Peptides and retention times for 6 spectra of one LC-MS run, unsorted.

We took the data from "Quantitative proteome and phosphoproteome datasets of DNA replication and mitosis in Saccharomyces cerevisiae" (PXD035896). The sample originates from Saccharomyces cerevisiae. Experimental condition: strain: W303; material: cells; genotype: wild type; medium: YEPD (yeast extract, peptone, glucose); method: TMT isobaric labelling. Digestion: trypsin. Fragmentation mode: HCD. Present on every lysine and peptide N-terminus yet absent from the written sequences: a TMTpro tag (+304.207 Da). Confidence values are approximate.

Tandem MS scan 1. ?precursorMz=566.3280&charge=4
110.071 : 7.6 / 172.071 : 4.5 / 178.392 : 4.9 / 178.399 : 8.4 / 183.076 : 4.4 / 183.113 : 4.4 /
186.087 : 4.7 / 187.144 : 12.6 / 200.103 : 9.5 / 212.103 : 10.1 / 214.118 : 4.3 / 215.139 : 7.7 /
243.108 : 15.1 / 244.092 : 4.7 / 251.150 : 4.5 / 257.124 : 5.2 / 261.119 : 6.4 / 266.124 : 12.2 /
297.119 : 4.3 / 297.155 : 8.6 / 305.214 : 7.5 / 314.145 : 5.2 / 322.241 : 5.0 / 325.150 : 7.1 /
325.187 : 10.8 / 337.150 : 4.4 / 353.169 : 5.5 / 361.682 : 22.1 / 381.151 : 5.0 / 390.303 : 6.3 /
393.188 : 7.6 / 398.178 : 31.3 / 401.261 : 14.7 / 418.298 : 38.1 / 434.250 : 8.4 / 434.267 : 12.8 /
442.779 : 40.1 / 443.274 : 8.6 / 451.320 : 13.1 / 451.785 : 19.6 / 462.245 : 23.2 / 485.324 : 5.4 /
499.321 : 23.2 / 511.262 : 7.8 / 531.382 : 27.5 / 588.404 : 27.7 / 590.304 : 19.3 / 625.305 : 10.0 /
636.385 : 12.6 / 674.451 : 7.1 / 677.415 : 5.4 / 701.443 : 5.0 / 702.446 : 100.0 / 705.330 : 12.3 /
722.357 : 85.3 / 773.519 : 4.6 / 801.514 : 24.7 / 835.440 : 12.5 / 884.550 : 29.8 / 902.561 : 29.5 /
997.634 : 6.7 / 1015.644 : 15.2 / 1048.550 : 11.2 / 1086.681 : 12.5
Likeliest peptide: LLGNVTIAQGGVLPNIHQN
Confidence in the match: 0.99
Alternative assignments: none
Ions assigned:
110.071: imm H
172.071: int GN
186.087: int QG
187.144: int TI-CO
200.103: int AQ
212.103: int PN
214.118: int NV
215.139: int TI
243.108: y2-H2O
244.092: y2-NH3
251.150: int IH
257.124: int AQG
261.119: y2
266.124: int HQ
305.214: tag ion
314.145: int AQGG
325.187: int LPN
353.169: y6-NH3++
361.682: y6++
381.151: y3-NH3
390.303: a1
398.178: y3
418.298: b1
462.245: int PNIH
511.262: y4
531.382: b2
588.404: b3
590.304: int PNIHQ
625.305: y5
674.451: a4
702.446: b4
705.330: y6-NH3
722.357: y6
773.519: a5
801.514: b5
835.440: y7
884.550: b6-H2O
902.561: b6
997.634: b7-H2O
1015.644: b7
1048.550: y10
1086.681: b8
RT: 62.5 min

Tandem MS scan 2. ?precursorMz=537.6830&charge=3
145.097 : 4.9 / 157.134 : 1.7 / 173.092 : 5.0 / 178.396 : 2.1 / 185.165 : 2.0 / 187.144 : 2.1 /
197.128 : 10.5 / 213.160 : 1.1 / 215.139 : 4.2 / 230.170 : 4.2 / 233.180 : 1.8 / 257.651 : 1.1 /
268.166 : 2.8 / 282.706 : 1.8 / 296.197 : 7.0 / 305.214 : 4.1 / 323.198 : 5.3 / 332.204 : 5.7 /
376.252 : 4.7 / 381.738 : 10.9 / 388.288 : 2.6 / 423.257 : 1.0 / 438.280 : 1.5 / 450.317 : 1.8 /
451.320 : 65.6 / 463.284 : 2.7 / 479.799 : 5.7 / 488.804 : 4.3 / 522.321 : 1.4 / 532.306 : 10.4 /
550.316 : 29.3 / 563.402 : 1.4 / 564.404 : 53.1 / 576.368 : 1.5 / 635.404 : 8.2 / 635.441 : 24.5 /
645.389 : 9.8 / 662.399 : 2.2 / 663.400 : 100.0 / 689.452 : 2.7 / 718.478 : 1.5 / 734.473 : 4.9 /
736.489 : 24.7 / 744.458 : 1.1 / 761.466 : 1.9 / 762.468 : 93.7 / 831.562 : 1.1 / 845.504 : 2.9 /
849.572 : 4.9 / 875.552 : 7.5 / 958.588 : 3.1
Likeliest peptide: ASSLVITALK
Confidence in the match: 0.99
Alternative assignments: none
Ions assigned:
145.097: int TA-CO
173.092: int TA
185.165: int LV-CO
187.144: int IT-CO
197.128: int IT-H2O
213.160: int LV
215.139: int IT
282.706: y2++
305.214: tag ion
376.252: b1
451.320: y1
463.284: b2
522.321: a3
532.306: b3-H2O
550.316: b3
564.404: y2
635.404: a4
635.441: y3
645.389: b4-H2O
663.400: b4
718.478: y4-H2O
734.473: a5
736.489: y4
744.458: b5-H2O
762.468: b5
831.562: y5-H2O
849.572: y5
875.552: b6
958.588: b7-H2O
RT: 49.4 min

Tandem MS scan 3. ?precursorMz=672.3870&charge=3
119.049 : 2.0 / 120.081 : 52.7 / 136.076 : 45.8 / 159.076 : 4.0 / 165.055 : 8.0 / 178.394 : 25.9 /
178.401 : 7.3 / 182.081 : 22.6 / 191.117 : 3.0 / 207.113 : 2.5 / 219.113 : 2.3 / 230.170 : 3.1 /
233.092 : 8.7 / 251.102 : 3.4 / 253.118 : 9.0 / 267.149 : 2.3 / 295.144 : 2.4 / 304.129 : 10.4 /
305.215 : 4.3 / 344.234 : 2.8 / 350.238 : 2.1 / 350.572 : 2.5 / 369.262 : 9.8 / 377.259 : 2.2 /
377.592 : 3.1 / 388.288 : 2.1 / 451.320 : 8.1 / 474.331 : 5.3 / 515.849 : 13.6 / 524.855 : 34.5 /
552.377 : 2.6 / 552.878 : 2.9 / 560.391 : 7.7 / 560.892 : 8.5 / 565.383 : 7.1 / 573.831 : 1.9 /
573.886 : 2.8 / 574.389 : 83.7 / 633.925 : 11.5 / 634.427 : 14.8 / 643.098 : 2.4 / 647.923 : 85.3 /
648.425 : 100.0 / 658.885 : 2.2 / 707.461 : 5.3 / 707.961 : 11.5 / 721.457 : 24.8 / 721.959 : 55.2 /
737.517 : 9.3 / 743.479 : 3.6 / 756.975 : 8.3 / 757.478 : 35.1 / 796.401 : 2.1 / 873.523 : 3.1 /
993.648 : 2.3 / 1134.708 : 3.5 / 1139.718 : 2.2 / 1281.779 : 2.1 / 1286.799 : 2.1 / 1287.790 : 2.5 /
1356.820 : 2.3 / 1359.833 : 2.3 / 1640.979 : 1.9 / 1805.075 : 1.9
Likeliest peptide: KPLTVFFAYSAY
Confidence in the match: 0.99
Alternative assignments: none
Ions assigned:
120.081: imm F
136.076: imm Y
159.076: int SA
182.081: y1
191.117: int FA-CO
219.113: int FA
233.092: int YS-H2O
251.102: int YS
253.118: y2
267.149: int FF-CO
295.144: int FF
305.215: tag ion
369.262: b1++
474.331: b3++
515.849: b4-H2O++
524.855: b4++
565.383: b5-H2O++
574.389: b5++
647.923: b6++
648.425: b6++ iso1
721.457: b7++
737.517: b1
756.975: b8++
RT: 76.3 min

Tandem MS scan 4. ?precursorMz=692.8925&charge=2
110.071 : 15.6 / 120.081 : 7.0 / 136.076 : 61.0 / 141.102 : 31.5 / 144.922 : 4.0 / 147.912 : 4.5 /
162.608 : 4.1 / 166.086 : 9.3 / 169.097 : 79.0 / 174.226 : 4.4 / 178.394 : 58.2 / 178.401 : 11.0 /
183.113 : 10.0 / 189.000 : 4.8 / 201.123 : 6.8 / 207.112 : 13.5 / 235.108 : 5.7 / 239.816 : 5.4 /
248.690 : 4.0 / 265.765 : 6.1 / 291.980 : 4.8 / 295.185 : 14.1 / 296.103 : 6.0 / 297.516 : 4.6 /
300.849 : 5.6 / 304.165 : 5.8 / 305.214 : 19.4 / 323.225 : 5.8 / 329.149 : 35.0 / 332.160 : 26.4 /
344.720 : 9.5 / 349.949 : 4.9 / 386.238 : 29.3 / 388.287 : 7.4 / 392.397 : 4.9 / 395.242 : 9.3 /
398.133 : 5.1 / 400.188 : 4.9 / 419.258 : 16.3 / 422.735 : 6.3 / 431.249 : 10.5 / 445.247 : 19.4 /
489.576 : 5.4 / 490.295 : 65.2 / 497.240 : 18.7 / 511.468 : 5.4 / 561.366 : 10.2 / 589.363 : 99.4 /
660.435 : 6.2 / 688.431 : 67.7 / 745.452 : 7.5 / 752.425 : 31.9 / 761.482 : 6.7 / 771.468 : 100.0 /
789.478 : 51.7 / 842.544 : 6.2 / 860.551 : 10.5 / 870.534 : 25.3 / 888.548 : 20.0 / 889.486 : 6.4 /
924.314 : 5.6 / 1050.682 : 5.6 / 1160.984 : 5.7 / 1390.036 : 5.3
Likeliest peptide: NAVVTVPAYF
Confidence in the match: 0.99
Alternative assignments: none
Ions assigned:
120.081: imm F
136.076: imm Y
141.102: int PA-CO
166.086: y1
169.097: int PA
183.113: int VT-H2O
201.123: int VT
207.112: int AY-CO
235.108: int AY
305.214: tag ion
329.149: y2
332.160: int PAY
400.188: y3
419.258: b1
490.295: b2
497.240: y4
561.366: a3
589.363: b3
660.435: a4
688.431: b4
761.482: a5
771.468: b5-H2O
789.478: b5
860.551: a6
870.534: b6-H2O
888.548: b6
RT: 55.3 min

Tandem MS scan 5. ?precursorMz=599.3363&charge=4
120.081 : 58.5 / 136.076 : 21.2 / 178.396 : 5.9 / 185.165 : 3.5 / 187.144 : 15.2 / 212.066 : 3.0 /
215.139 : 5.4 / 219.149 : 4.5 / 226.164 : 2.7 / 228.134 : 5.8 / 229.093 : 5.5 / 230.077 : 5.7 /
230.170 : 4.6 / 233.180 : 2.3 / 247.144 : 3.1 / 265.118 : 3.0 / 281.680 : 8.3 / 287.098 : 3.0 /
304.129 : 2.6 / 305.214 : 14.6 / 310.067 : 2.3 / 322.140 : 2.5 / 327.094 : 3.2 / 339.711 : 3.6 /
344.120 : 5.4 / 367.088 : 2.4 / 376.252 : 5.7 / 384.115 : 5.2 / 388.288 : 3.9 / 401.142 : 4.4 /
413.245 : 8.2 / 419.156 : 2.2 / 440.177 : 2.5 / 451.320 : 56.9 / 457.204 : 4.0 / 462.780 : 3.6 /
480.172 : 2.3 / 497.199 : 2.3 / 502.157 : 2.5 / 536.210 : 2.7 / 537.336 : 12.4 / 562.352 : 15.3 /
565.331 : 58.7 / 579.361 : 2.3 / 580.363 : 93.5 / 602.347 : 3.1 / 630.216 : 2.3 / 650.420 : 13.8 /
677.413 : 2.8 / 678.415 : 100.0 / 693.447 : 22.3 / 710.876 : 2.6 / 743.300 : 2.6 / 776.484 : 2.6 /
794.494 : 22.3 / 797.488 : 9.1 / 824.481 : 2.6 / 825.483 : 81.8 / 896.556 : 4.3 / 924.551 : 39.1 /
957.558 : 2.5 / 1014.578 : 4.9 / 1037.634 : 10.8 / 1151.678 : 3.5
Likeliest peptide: PYLFVLNNDGYTIEK
Confidence in the match: 0.98
Alternative assignments: none
Ions assigned:
120.081: imm F
136.076: imm Y
187.144: int TI-CO
215.139: int TI
219.149: int FV-CO
226.164: y1++
228.134: int LN
229.093: int NN
230.077: int ND
247.144: int FV
265.118: int YT
281.680: y2-H2O++
287.098: int NDG
304.129: int GYT-H2O
305.214: tag ion
322.140: int GYT
344.120: int NND
401.142: int NNDG
451.320: y1
457.204: int LNND
537.336: a2
562.352: y2-H2O
565.331: b2
580.363: y2
650.420: a3
678.415: b3
693.447: y3
776.484: y4-H2O
794.494: y4
797.488: a4
825.483: b4
896.556: a5
924.551: b5
957.558: y5
1014.578: y6
1037.634: b6
1151.678: b7
RT: 71.4 min

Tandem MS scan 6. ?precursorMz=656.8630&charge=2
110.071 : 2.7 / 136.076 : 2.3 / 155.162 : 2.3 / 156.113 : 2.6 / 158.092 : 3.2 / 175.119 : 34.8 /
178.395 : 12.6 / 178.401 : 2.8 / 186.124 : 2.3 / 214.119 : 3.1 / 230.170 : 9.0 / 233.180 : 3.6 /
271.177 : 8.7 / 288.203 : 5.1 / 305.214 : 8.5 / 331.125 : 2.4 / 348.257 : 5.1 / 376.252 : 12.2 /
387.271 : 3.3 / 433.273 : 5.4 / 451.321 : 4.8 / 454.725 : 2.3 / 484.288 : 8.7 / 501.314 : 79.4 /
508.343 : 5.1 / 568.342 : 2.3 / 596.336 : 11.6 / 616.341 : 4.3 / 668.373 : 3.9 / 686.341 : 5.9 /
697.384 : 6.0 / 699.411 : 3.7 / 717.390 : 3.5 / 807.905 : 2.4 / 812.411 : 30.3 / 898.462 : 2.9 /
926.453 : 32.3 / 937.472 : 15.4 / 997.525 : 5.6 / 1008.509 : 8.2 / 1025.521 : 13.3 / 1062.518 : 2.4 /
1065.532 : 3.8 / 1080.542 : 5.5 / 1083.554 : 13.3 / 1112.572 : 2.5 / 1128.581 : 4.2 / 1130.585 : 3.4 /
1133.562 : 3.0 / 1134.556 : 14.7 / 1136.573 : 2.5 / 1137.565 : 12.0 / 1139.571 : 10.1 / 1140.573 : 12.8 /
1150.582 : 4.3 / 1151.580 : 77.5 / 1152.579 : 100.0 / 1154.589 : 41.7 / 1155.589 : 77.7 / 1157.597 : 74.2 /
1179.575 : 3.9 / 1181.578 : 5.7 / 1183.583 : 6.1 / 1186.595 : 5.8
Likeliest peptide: AGYTDNVIR
Confidence in the match: 0.99
Alternative assignments: none
Ions assigned:
136.076: imm Y
158.092: y1-NH3
175.119: y1
271.177: y2-NH3
288.203: y2
305.214: tag ion
331.125: int TDN
348.257: a1
376.252: b1
387.271: y3
433.273: b2
484.288: y4-NH3
501.314: y4
568.342: a3
596.336: b3
616.341: y5
697.384: b4
717.390: y6
812.411: b5
898.462: a6
926.453: b6
937.472: y8
997.525: a7
1025.521: b7
RT: 11.9 min